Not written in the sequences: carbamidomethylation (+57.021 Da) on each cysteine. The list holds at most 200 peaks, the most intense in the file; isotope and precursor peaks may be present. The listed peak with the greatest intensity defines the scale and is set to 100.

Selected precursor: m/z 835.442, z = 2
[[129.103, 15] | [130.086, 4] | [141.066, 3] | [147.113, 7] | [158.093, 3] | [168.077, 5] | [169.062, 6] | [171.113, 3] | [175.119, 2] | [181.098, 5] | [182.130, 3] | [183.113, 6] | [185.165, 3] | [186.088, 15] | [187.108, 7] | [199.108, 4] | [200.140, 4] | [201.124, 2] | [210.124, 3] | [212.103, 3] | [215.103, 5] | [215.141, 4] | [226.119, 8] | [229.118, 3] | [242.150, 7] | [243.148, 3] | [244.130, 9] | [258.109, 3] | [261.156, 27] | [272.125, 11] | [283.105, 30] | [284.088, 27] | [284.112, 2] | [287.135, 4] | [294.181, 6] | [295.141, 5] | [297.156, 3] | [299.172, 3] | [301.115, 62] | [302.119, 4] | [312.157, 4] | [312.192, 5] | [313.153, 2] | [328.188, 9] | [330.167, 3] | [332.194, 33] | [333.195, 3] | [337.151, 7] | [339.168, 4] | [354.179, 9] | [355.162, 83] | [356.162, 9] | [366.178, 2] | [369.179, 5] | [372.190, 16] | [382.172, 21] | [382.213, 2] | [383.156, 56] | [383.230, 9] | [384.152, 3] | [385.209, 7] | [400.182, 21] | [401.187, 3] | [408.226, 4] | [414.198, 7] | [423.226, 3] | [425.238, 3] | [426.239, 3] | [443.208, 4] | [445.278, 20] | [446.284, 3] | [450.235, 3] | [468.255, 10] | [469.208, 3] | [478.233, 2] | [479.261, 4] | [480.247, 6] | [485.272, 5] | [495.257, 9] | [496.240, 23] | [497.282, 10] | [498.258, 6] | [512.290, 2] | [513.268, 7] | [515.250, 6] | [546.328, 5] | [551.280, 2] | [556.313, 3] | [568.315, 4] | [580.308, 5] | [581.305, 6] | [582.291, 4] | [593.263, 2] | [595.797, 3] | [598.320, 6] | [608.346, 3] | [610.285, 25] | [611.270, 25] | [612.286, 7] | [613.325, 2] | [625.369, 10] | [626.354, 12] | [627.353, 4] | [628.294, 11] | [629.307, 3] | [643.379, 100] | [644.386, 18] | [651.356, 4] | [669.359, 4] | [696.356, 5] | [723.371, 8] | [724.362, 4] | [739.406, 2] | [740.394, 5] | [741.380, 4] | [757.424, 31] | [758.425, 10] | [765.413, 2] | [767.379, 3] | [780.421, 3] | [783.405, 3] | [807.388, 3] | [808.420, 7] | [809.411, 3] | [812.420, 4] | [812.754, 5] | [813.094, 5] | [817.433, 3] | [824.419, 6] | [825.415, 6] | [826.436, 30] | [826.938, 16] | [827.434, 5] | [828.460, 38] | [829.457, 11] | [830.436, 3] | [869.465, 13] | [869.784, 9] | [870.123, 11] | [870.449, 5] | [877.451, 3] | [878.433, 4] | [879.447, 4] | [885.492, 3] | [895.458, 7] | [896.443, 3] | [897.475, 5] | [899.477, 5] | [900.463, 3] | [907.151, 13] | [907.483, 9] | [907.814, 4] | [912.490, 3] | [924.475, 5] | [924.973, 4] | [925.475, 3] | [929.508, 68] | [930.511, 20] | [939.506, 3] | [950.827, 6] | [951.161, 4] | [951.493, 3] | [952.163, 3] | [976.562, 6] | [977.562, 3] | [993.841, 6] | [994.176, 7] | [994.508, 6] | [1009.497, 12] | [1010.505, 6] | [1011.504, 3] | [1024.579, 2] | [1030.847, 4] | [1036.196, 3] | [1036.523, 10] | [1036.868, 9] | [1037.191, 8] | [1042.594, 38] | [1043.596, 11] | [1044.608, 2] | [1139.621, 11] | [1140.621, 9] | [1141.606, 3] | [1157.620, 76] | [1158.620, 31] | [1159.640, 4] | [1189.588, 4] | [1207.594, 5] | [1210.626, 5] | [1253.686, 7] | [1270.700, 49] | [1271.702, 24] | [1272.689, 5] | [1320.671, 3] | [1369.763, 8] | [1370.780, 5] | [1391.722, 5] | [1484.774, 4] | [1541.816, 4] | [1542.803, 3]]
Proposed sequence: QGDVLDLTANPTLANK
Conf.: very high, 99%
Other contenders: n/a
Modifications: none; Chemical formula: C71H120N20O26; Calculated mass: 1668.8683 Da; Share of listed intensity explained: 69%; Measured neutral mass: 1668.869 Da; Order not shown by the fragments: none
Matched peaks: y6 at 643.38 | y11 at 1157.62 | y9 at 929.51 | b3 at 301.12 | b4-NH3 at 383.16 | y12 at 1270.70 | y8 at 828.46 | y10 at 1042.59 | y3 at 332.19 | y11 isotope at 1158.62 | y7 at 757.42 | b3-H2O at 283.11 | prec-H2O²⁺ at 826.44 | y2 at 261.16 | b3-NH3 at 284.09 | b6-H2O at 610.29 | b6-NH3 at 611.27 | y12 isotope at 1271.70 | b5-NH3 at 496.24 | b4-H2O at 382.17 | b4 at 400.18 | y9 isotope at 930.51 | y4 at 445.28 | y6 isotope at 644.39 | a4 at 372.19 | prec-H2O²⁺ isotope at 826.94 | y1-H2O at 129.10 | b2 at 186.09 | y6-NH3 at 626.35 | b10-H2O at 1009.50 | b6 at 628.29 | y8 isotope at 829.46 | y10 isotope at 1043.60 | int GDV at 272.13 | y7 isotope at 758.43 | y6-H2O at 625.37 | b5-H2O at 495.26 | int DVL at 328.19 | int PTLA at 383.23 | y2-NH3 at 244.13 | b7-H2O at 723.37 | y13 at 1369.76 | b9-H2O at 895.46 | b5 at 513.27 | int DV-CO at 187.11 | int GDVL at 385.21 | y1 at 147.11 | y12-NH3 at 1253.69 | b10-H2O isotope at 1010.51 | b2-NH3 at 169.06 | int PTL-H2O at 294.18 | b8-H2O at 824.42 | y5 at 546.33 | int PTL at 312.19 | a5 at 485.27 | int NPT-H2O at 295.14 | int PT-H2O at 181.10 | b2-H2O at 168.08 | int DV at 215.10 | b14-H2O at 1391.72 | b12-H2O at 1207.59 | y7-NH3 at 740.39 | prec-H2O²⁺ 2nd isotope at 827.43 | int TAN at 287.14 | b7 at 741.38 | y1-NH3 at 130.09 | y6-NH3 isotope at 627.35 | b3 isotope at 302.12 | int LT at 215.14 | int PT at 199.11 | int DLT-H2O at 312.16 | y15 at 1541.82 | int DLT at 330.17 | b9-NH3 at 896.44 | int PT-CO at 171.11 | int LD at 229.12 | y2-H2O at 243.15 | y4 isotope at 446.28 | a2 at 158.09 | b13-H2O at 1320.67 | int LAN at 299.17 | b10-H2O 2nd isotope at 1011.50 | y3 isotope at 333.20 | b4 isotope at 401.19 | int NP at 212.10 | int NPTL at 426.24 | int NPT at 313.15 | y7-H2O at 739.41 | y10-H2O at 1024.58 | y10 2nd isotope at 1044.61 | int LD-CO at 201.12

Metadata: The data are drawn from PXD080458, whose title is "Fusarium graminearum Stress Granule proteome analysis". Species: Fusarium graminearum. Sample conditions: extract: stress granule-enriched fraction. Protease for the digest: trypsin. Measured on Q Exactive.